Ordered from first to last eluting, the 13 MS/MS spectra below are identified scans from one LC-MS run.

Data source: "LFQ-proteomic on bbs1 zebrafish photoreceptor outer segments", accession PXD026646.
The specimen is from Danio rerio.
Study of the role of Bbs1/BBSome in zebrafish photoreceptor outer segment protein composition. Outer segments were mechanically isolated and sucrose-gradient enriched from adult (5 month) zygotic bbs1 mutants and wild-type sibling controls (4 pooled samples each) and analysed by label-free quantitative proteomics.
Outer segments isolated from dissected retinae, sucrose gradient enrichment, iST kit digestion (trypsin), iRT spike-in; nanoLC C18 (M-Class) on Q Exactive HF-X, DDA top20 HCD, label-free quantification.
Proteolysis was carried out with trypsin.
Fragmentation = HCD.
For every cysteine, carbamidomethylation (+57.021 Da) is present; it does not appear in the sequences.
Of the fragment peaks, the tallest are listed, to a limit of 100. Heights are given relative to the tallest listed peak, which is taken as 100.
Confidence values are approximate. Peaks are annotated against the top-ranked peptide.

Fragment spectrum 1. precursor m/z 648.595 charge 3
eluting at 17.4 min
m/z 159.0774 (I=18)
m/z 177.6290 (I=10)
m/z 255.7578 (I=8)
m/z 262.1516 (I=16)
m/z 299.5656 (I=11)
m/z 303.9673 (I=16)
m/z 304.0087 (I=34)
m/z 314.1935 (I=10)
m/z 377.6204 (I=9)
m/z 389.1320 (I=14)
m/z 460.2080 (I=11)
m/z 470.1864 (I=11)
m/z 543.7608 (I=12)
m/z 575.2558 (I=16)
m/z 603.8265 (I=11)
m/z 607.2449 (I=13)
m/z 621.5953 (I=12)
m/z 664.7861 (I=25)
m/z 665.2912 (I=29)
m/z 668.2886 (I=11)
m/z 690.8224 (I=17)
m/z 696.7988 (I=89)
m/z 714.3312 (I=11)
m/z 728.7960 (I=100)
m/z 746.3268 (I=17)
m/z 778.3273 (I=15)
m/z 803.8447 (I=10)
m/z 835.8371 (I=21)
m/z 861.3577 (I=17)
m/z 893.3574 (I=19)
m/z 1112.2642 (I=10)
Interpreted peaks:
| m/z | ion |
|---|---|
| 159.0774 | b2 |
| 262.1516 | y2 |
| 389.1320 | b4 |
| 470.1864 | b5-H2O |
| 575.2558 | y9-CH4SO²⁺ |
| 607.2449 | y9²⁺ |
| 696.7988 | y12-CH4SO²⁺ |
| 728.7960 | y12²⁺ |
| 746.3268 | y13-CH4SO²⁺ |
| 778.3273 | y13²⁺ |
| 803.8447 | y14-CH4SO²⁺ |
| 835.8371 | y14²⁺ |
| 861.3577 | y15-CH4SO²⁺ |
| 893.3574 | y15²⁺ |
Possible sequences: {"GTDDVGADM[Oxidation]QEM[Oxidation]RDESR": "probable, 90%"}
Share of listed intensity explained: 60%
Backbone bonds with an ion: 6 of 16
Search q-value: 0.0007
Protein: Facilitated glucose transporter 1 (slc2a1a, Q285P3)
Species: Danio rerio
Neutral mass: 1942.763 Da

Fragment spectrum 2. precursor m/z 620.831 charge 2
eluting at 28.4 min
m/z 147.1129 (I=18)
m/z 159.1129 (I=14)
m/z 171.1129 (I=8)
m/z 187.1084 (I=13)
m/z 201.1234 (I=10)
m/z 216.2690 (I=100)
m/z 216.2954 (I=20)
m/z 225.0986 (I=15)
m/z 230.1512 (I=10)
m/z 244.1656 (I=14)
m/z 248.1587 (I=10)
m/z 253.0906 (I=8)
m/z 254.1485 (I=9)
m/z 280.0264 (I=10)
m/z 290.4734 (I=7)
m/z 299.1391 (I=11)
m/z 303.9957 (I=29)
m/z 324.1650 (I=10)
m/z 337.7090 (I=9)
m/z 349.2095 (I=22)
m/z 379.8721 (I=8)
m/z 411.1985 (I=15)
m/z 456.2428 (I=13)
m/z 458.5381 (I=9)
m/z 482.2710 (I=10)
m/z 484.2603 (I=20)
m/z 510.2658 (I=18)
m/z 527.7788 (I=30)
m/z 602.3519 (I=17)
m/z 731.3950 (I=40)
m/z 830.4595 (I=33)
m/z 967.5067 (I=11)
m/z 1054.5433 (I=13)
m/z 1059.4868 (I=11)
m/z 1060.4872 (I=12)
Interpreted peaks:
| m/z | ion |
|---|---|
| 147.1129 | y1 |
| 159.1129 | a2 |
| 187.1084 | b2 |
| 324.1650 | int. VSH |
| 411.1985 | b4 |
| 482.2710 | a5 |
| 484.2603 | y9²⁺ |
| 510.2658 | b5 |
| 527.7788 | y10²⁺ |
| 731.3950 | y7 |
| 830.4595 | y8 |
| 967.5067 | y9 |
| 1054.5433 | y10 |
Possible sequences: {"SVSHVIEEGGVK": "probable, 90%"}
Share of listed intensity explained: 40%
Backbone bonds with an ion: 5 of 11
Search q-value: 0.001
Protein: Neuronal-specific septin-3 (septin3, A2BGU8)
Species: Danio rerio
Neutral mass: 1239.647 Da

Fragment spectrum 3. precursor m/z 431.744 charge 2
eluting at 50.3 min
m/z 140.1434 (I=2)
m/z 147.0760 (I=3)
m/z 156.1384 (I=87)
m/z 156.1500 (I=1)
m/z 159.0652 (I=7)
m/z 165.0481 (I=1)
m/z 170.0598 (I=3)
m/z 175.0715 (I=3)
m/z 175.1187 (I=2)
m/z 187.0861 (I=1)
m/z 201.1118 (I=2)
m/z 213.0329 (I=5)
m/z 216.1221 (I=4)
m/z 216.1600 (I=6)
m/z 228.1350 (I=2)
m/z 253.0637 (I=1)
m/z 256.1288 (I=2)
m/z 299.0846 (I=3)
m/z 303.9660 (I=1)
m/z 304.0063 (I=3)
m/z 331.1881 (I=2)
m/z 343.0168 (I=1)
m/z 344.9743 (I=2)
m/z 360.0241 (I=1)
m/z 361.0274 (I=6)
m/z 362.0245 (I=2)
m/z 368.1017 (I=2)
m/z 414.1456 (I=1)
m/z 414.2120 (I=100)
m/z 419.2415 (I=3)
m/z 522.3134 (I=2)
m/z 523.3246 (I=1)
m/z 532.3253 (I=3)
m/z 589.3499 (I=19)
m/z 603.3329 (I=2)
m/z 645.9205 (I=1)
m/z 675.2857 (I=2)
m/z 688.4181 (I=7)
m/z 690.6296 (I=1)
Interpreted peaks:
| m/z | ion |
|---|---|
| 147.0760 | a2 |
| 175.0715 | b2 |
| 175.1187 | y1 |
| 256.1288 | b3-H2O |
| 419.2415 | y3 |
| 532.3253 | y4 |
| 589.3499 | y5 |
| 688.4181 | y6 |
Possible sequences: {"SSVGLMIR": "probable, 90%"}
Share of listed intensity explained: 14%
Backbone bonds with an ion: 5 of 7
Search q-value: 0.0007
Protein: S-arrestin (saga, Q6NUV2)
Species: Danio rerio
Neutral mass: 861.473 Da

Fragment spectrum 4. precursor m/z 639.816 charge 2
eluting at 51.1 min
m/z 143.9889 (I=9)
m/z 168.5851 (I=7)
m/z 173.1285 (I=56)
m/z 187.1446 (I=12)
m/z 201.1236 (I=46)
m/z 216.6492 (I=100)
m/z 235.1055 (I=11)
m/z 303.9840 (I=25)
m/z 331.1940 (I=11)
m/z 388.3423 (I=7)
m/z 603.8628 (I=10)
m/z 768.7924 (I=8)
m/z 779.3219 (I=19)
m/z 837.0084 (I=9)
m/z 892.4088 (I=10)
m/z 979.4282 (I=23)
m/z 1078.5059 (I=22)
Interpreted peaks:
| m/z | ion |
|---|---|
| 173.1285 | a2 |
| 201.1236 | b2 |
| 779.3219 | y6 |
| 892.4088 | y7 |
| 979.4282 | y8 |
| 1078.5059 | y9 |
Possible sequences: {"TVVSIMEDQKE": "probable, 90%"}
Share of listed intensity explained: 46%
Backbone bonds with an ion: 4 of 10
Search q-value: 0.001
Protein: NAD(P)H oxidoreductase RTN4IP1, mitochondrial (rtn4ip1, Q7T3C7)
Species: Danio rerio
Neutral mass: 1277.617 Da

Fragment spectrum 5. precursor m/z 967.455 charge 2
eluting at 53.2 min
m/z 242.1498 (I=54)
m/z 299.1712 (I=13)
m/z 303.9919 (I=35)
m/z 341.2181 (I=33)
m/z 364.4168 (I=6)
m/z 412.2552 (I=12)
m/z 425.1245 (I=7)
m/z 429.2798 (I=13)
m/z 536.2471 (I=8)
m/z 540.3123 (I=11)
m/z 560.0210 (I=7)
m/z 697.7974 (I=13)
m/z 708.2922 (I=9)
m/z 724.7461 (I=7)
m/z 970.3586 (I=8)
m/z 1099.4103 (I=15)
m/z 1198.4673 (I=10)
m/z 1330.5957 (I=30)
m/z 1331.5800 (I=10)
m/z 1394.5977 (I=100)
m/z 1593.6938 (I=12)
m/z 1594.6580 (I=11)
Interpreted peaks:
| m/z | ion |
|---|---|
| 242.1498 | b2 |
| 299.1712 | int. QVA |
| 341.2181 | b3 |
| 412.2552 | b4 |
| 536.2471 | y4 |
| 540.3123 | b5 |
| 697.7974 | y12²⁺ |
| 708.2922 | y6 |
| 970.3586 | y8 |
| 1099.4103 | y9 |
| 1198.4673 | y10 |
| 1330.5957 | y12-CH4SO |
| 1394.5977 | y12 |
| 1593.6938 | y14 |
Possible sequences: {"IQVAQPVVEM[Oxidation]DGDEMTR": "confident, 98%"}
Share of listed intensity explained: 77%
Backbone bonds with an ion: 9 of 16
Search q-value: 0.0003
Protein: Isocitrate dehydrogenase [NADP] (idh2, Q7ZUP6)
Species: Danio rerio
Neutral mass: 1932.895 Da

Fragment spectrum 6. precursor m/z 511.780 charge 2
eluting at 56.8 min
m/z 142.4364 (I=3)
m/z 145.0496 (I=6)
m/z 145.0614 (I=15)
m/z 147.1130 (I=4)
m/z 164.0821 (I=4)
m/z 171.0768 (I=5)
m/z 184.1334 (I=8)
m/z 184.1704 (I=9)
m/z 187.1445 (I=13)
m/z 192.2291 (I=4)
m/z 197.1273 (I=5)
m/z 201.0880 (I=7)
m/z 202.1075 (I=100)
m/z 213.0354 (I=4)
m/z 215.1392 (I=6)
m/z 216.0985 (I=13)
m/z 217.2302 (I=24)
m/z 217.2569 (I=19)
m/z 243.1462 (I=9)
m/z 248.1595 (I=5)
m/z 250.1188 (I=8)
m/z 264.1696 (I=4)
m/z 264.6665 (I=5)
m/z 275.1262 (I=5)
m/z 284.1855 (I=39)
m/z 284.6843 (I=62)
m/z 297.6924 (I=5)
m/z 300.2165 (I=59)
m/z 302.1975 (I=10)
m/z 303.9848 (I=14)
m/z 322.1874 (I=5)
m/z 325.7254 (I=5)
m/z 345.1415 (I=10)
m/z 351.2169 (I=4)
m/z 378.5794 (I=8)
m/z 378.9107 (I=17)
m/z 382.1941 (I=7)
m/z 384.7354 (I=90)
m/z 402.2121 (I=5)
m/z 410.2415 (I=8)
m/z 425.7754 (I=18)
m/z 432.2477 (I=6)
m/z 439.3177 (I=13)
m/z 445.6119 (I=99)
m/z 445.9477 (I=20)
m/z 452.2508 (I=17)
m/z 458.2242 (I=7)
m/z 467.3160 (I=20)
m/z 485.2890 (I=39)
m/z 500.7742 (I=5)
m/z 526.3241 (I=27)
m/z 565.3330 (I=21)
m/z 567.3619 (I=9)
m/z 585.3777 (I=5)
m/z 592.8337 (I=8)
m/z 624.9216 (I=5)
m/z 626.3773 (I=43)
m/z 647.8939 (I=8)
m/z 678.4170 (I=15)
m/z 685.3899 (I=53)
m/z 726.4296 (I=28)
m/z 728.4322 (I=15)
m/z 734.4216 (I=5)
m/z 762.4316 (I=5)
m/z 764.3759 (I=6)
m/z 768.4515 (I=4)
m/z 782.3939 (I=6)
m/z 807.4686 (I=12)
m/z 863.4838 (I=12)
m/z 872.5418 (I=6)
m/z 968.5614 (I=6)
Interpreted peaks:
| m/z | ion |
|---|---|
| 145.0614 | b2 |
| 147.1130 | y1 |
| 216.0985 | b3 |
| 248.1595 | y2 |
| 345.1415 | b4 |
| 452.2508 | y4 |
| 458.2242 | b5 |
| 565.3330 | y5 |
| 678.4170 | y6 |
| 807.4686 | y7 |
Possible sequences: {"SGAEIIGFTK": "probable, 90%"}
Share of listed intensity explained: 10%
Backbone bonds with an ion: 7 of 9
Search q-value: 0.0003
Protein: Prominin 1 b isoform X1 (prom1b, A0AC58H1V2)
Species: Danio rerio
Neutral mass: 1021.545 Da

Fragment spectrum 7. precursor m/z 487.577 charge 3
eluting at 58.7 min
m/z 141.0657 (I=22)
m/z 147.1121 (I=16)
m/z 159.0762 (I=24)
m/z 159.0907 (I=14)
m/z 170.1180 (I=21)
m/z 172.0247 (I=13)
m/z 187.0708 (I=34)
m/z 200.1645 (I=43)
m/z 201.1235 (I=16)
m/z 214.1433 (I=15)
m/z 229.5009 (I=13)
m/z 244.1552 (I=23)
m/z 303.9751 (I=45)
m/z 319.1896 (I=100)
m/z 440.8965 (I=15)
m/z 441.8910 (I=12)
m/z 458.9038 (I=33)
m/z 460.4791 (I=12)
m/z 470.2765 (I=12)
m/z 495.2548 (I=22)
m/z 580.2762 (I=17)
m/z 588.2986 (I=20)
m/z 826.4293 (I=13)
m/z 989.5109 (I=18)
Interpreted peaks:
| m/z | ion |
|---|---|
| 147.1121 | y1 |
| 159.0762 | a2 |
| 159.0907 | imm W |
| 187.0708 | b2 |
| 495.2548 | y8²⁺ |
| 588.2986 | y9²⁺ |
| 826.4293 | y7 |
| 989.5109 | y8 |
Possible sequences: {"GEVWYDVHSLQK": "probable, 90%"}
Share of listed intensity explained: 28%
Backbone bonds with an ion: 5 of 11
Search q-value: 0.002
Protein: Uncharacterized protein isoform X1 (ganaba, A0AC58JGY4)
Species: Danio rerio
Neutral mass: 1459.709 Da

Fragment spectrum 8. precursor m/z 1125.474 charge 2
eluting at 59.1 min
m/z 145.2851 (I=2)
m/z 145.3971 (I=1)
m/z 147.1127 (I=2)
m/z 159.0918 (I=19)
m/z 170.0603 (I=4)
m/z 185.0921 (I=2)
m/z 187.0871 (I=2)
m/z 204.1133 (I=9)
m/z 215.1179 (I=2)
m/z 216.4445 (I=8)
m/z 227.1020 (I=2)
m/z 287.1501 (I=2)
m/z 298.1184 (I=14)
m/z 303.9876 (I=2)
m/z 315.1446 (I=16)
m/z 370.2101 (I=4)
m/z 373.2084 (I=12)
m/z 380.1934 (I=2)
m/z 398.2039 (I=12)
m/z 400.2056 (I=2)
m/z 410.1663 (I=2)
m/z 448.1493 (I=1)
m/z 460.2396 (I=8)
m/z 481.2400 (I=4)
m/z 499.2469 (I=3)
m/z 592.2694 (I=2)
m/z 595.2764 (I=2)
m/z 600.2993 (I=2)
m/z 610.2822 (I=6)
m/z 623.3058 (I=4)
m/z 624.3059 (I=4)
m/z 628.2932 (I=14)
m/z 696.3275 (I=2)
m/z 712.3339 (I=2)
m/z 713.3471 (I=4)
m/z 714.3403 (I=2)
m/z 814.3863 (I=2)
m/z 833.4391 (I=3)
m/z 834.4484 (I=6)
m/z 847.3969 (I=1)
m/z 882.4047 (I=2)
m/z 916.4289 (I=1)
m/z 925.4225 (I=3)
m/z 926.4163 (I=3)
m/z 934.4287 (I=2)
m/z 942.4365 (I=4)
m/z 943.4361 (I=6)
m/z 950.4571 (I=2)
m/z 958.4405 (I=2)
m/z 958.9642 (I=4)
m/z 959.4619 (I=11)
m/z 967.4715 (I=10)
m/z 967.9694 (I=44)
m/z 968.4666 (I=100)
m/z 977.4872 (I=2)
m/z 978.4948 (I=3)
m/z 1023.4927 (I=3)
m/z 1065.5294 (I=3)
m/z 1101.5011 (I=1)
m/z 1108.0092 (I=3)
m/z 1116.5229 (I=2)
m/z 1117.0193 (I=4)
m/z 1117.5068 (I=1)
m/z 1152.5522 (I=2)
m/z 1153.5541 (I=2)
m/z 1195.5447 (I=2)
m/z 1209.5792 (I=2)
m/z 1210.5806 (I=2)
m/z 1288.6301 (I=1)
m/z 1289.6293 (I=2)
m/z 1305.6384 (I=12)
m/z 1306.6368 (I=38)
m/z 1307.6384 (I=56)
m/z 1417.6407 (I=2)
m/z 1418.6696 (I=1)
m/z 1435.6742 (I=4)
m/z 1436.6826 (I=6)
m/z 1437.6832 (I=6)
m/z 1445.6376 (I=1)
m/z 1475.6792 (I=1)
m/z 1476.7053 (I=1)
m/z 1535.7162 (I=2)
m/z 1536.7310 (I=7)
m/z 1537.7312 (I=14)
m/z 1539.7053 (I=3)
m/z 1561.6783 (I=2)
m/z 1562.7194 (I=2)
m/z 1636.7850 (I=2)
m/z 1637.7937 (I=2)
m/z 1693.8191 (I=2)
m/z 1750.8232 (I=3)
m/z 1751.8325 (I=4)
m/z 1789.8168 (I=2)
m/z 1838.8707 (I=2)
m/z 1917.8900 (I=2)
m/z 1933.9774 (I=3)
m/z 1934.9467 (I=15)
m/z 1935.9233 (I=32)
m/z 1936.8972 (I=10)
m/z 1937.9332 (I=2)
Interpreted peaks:
| m/z | ion |
|---|---|
| 159.0918 | imm W |
| 448.1493 | b4 |
| 595.2764 | y4 |
| 696.3275 | y5 |
| 882.4047 | y6 |
| 1195.5447 | y9 |
| 1445.6376 | y11 |
Possible sequences: {"AM[Oxidation]NDLEDSYGQQWTYEQR": "probable, 90%"}
Share of listed intensity explained: 4%
Backbone bonds with an ion: 6 of 17
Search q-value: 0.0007
Protein: Sodium/potassium-transporting ATPase subunit alpha (atp1a3b, Q4KMK4)
Species: Danio rerio
Neutral mass: 2248.933 Da

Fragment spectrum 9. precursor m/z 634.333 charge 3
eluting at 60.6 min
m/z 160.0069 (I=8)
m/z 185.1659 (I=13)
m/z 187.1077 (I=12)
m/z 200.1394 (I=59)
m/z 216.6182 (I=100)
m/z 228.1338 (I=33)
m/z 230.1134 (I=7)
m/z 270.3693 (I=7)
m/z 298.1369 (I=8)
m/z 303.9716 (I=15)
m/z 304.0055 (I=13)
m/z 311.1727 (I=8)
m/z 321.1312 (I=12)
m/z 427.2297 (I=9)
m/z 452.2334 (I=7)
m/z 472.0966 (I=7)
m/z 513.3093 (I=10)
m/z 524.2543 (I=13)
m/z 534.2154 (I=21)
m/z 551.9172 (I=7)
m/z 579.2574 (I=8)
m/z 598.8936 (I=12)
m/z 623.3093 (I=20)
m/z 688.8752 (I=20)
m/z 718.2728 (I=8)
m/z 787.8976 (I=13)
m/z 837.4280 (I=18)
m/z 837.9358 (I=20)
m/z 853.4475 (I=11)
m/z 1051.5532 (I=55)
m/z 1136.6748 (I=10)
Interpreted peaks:
| m/z | ion |
|---|---|
| 200.1394 | a2 |
| 228.1338 | b2 |
| 427.2297 | y7²⁺ |
| 513.3093 | y4 |
| 787.8976 | y14²⁺ |
| 837.4280 | y15²⁺ |
| 837.9358 | y15²⁺ iso1 |
| 853.4475 | y7 |
| 1051.5532 | y9 |
Possible sequences: {"NIVTGDHIPTPQDLPQR": "probable, 90%"}
Share of listed intensity explained: 40%
Backbone bonds with an ion: 5 of 16
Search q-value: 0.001
Protein: Alpha-endosulfine (ensab, A2BF67)
Species: Danio rerio
Neutral mass: 1899.977 Da

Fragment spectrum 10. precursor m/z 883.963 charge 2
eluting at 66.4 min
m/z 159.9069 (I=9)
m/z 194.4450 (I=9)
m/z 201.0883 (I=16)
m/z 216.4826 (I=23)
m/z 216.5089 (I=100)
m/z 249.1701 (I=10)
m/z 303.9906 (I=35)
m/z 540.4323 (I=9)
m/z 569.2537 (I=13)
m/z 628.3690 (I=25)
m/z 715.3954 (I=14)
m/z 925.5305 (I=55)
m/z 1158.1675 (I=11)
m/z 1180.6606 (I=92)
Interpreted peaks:
| m/z | ion |
|---|---|
| 201.0883 | b2 |
| 569.2537 | b6-H2O |
| 628.3690 | y6 |
| 715.3954 | y7 |
| 925.5305 | y9 |
| 1180.6606 | y12 |
Possible sequences: {"AELGSEPSAPLSPGLDVK": "probable, 90%"}
Share of listed intensity explained: 51%
Backbone bonds with an ion: 5 of 17
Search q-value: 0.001
Protein: Si:dkeyp-77h1.4 (si:dkeyp-77h1.4, A0ACD6B6G4)
Species: Danio rerio
Neutral mass: 1765.911 Da

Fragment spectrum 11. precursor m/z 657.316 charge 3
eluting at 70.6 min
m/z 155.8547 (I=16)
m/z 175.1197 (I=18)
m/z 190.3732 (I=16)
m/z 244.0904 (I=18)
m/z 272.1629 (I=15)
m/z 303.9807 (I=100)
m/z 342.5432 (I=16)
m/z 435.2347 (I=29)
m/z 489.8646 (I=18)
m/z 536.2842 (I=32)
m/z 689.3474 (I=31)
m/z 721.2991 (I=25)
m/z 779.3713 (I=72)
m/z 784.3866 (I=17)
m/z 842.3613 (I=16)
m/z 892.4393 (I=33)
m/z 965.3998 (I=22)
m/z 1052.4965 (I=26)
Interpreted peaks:
| m/z | ion |
|---|---|
| 175.1197 | y1 |
| 435.2347 | y3 |
| 536.2842 | y4 |
| 721.2991 | b8-H2O |
| 779.3713 | y6 |
| 892.4393 | y7 |
| 965.3998 | b10 |
Possible sequences: {"AGTGAYM[Oxidation]APEILNETPYR": "probable, 90%"}
Share of listed intensity explained: 44%
Backbone bonds with an ion: 6 of 17
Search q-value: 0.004
Protein: Rhodopsin kinase grk7a (grk7a, Q49HM9)
Species: Danio rerio
Neutral mass: 1968.926 Da

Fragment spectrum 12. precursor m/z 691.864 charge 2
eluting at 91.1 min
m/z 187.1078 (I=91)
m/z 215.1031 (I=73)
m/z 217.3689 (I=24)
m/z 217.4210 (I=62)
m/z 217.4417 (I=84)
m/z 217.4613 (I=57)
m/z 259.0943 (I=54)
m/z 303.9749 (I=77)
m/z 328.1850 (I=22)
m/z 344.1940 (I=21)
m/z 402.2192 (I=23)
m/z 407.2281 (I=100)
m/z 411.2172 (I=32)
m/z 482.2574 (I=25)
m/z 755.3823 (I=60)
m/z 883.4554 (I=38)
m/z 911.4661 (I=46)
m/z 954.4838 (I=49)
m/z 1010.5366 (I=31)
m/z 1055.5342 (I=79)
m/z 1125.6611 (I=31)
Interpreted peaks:
| m/z | ion |
|---|---|
| 187.1078 | a2 |
| 215.1031 | b2 |
| 328.1850 | b3 |
| 407.2281 | y3 |
| 411.2172 | b4-H2O |
| 482.2574 | b5-H2O |
| 883.4554 | y7 |
| 954.4838 | y8 |
| 1055.5342 | y9 |
Possible sequences: {"DVITAFDLTPYK": "probable, 90%"}
Share of listed intensity explained: 47%
Backbone bonds with an ion: 5 of 11
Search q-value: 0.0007
Protein: Acetylserotonin O-methyltransferase (asmt, A0A8M3B5X1)
Species: Danio rerio
Neutral mass: 1381.713 Da

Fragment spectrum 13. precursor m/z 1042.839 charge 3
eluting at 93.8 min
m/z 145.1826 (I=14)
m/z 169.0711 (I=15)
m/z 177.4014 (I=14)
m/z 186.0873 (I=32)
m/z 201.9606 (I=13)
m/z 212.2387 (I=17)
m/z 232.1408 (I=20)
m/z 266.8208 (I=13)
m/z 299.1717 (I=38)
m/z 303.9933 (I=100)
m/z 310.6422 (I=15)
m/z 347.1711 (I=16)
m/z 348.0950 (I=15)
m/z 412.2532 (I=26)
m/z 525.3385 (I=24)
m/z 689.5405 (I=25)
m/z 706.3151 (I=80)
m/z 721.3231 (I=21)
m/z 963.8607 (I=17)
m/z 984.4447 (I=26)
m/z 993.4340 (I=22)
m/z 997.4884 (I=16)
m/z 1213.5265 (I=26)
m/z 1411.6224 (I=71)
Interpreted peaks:
| m/z | ion |
|---|---|
| 186.0873 | b2 |
| 232.1408 | y2 |
| 299.1717 | b3 |
| 347.1711 | y3 |
| 412.2532 | b4 |
| 525.3385 | b5 |
| 706.3151 | y13²⁺ |
| 721.3231 | y6 |
| 984.4447 | y19²⁺ |
| 993.4340 | y9 |
| 1213.5265 | y11 |
| 1411.6224 | y13 |
Possible sequences: {"GQIIIIEASSFPTTAGEPTGYNSASWTDGR": "probable, 90%"}
Share of listed intensity explained: 60%
Backbone bonds with an ion: 11 of 29
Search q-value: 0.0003
Protein: Uncharacterized protein misp3 (misp3, A0A8M1QUZ6)
Species: Danio rerio
Neutral mass: 3125.495 Da